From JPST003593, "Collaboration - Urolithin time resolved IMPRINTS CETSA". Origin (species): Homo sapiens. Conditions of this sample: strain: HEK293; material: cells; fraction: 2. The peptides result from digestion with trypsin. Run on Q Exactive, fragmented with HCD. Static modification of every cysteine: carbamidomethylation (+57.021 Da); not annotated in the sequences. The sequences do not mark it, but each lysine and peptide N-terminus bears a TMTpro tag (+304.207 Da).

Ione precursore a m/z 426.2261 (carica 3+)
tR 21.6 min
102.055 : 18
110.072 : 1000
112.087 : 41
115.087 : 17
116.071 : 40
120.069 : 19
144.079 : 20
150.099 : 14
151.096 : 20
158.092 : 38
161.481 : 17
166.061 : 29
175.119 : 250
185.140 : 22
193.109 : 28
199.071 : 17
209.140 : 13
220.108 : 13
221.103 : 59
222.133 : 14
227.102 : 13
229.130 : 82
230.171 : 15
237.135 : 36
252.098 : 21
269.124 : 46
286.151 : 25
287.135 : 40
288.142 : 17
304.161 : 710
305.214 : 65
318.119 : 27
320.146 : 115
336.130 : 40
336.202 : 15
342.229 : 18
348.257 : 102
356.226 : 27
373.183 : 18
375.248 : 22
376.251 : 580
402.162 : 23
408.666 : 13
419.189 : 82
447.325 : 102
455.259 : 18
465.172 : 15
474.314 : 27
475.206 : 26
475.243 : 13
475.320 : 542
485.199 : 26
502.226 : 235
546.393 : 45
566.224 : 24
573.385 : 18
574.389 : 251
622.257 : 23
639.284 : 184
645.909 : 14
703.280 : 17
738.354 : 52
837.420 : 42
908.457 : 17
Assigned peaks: y1+ +R at 175.119 | y2+ +E at 304.161 | y3+ +D at 419.189 | y4+ +M[Oxidation] at 566.224 | y5+ +H at 703.280 | b1+ +A at 376.251 | b2+ +V at 475.320 | b3+ +V at 574.389 | b4++ +H at 356.226 | y1-NH3+ at 158.092 | y2-H2O+ at 286.151 | y2-NH3+ at 287.135 | y3-NH3+ at 402.162 | y4-CH4SO+ at 502.226 | y5-CH4SO+ at 639.284 | y6-CH4SO+ at 738.354 | y7-CH4SO+ at 837.420 | a1+ at 348.257 | a2+ at 447.325 | a3+ at 546.393 | int. VH-CO at 209.140 | int. VH at 237.135 | int. VVH at 336.202 | imm(E) at 102.055 | imm(H) at 110.072 | imm(R-NH3) at 112.087 | tag ion at 305.214
ID: AVVHM[Oxidation]DER
ID confidence: very strong
Modified residues: oxidation on M5
Molecular formula: C47[13C]7H90N14[15N]2O17S
Theoretical neutral mass: 1275.6566 Da
Explained intensity: 82%
Bond coverage: 7 of 7
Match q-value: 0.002
Protein match: ATP-dependent DNA/RNA helicase DHX36 (DHX36, Q9H2U1)
Residues: 83-90
Protein's organism: Homo sapiens
Precursor neutral mass: 1275.656 Da
Residues the ladder does not order: none